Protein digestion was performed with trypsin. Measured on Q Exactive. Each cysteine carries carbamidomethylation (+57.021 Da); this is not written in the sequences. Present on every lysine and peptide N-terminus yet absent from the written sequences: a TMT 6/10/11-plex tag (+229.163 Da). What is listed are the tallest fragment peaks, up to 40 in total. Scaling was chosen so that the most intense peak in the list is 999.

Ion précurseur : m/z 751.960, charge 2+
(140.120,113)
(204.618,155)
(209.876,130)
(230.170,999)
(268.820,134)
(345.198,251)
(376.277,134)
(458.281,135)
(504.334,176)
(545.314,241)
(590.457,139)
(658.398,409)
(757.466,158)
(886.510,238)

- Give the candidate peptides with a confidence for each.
  DLSLVEIQK (secure, 99%)

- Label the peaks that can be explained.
  376.28  y1+ +K
504.33  y2+ +Q
345.20  b1+ +D
458.28  b2+ +L
545.31  b3+ +S
658.40  b4+ +L
757.47  b5+ +V
886.51  b6+ +E
230.17  tag ion

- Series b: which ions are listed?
  b1, b2, b3, b4, b5 and b6.